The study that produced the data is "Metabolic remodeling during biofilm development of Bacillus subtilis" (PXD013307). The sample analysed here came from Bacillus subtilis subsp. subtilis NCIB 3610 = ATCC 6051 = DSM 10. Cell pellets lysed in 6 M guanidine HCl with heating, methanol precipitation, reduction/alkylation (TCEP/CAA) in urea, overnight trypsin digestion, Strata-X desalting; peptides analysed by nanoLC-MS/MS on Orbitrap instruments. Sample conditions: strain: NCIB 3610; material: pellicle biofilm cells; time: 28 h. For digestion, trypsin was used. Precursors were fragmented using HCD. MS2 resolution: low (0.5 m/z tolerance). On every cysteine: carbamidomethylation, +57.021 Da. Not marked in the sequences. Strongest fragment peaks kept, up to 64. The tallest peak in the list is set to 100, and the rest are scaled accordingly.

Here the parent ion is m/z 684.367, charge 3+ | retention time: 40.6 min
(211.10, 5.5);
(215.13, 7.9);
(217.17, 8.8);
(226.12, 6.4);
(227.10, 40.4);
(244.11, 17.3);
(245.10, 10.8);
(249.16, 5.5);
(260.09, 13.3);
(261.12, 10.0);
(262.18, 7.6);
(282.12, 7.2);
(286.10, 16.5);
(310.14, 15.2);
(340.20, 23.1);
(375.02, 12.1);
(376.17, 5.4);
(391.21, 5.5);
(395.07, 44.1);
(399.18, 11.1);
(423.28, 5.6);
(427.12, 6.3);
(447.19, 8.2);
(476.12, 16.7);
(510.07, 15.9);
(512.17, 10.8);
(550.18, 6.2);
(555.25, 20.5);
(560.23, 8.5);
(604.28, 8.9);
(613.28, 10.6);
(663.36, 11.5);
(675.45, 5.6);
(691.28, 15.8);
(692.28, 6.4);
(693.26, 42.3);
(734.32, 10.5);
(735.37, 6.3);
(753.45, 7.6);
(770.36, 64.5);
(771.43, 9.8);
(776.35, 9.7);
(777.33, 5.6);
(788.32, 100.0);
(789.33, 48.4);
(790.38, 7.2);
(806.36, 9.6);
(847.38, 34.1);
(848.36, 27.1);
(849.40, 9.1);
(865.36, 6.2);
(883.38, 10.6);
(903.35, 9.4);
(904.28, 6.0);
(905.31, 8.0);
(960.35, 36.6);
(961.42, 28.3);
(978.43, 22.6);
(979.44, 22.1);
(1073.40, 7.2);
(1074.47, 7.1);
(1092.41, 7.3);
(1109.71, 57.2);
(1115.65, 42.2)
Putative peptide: ISK(but)ITYAMIGDPSQTISR (85%)
Molecular formula: C90H151N23O29S | Share of listed intensity explained: 46% | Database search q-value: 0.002 | Protein match: Alkyl hydroperoxide reductase C (ahpC, P80239) | Taxon: Bacillus subtilis | Neutral mass: 2050.079 Da | Order not shown by the fragments: I1-K3, I16-R18
Fragment matches:
(211.10, 5.5) (unknown);
(215.13, 7.9) (unknown);
(217.17, 8.8) (unknown);
(226.12, 6.4) (unknown);
(227.10, 40.4) (unknown);
(244.11, 17.3) (y(2)-H2O);
(245.10, 10.8) (unknown);
(249.16, 5.5) (unknown);
(260.09, 13.3) (unknown);
(261.12, 10.0) (unknown);
(262.18, 7.6) (unknown);
(282.12, 7.2) (unknown);
(286.10, 16.5) (unknown);
(310.14, 15.2) (unknown);
(340.20, 23.1) (unknown);
(375.02, 12.1) (y(3));
(376.17, 5.4) (unknown);
(391.21, 5.5) (unknown);
(395.07, 44.1) (y(7) 2+);
(399.18, 11.1) (b(3));
(423.28, 5.6) (unknown);
(427.12, 6.3) (unknown);
(447.19, 8.2) (unknown);
(476.12, 16.7) (y(4));
(510.07, 15.9) (unknown);
(512.17, 10.8) (b(4));
(550.18, 6.2) (unknown);
(555.25, 20.5) (unknown);
(560.23, 8.5) (unknown);
(604.28, 8.9) (y(5));
(613.28, 10.6) (b(5));
(663.36, 11.5) (unknown);
(675.45, 5.6) (unknown);
(691.28, 15.8) (y(6));
(692.28, 6.4) (y(6) 13C);
(693.26, 42.3) (unknown);
(734.32, 10.5) (unknown);
(735.37, 6.3) (unknown);
(753.45, 7.6) (unknown);
(770.36, 64.5) (y(14) 2+);
(771.43, 9.8) (unknown);
(776.35, 9.7) (b(6));
(777.33, 5.6) (b(6) 13C);
(788.32, 100.0) (y(7));
(789.33, 48.4) (y(7) 13C);
(790.38, 7.2) (unknown);
(806.36, 9.6) (unknown);
(847.38, 34.1) (b(7));
(848.36, 27.1) (unknown);
(849.40, 9.1) (unknown);
(865.36, 6.2) (unknown);
(883.38, 10.6) (unknown);
(903.35, 9.4) (y(8));
(904.28, 6.0) (y(8) 13C);
(905.31, 8.0) (unknown);
(960.35, 36.6) (y(9));
(961.42, 28.3) (unknown);
(978.43, 22.6) (b(8));
(979.44, 22.1) (unknown);
(1073.40, 7.2) (y(10));
(1074.47, 7.1) (unknown);
(1092.41, 7.3) (unknown);
(1109.71, 57.2) (unknown);
(1115.65, 42.2) (unknown)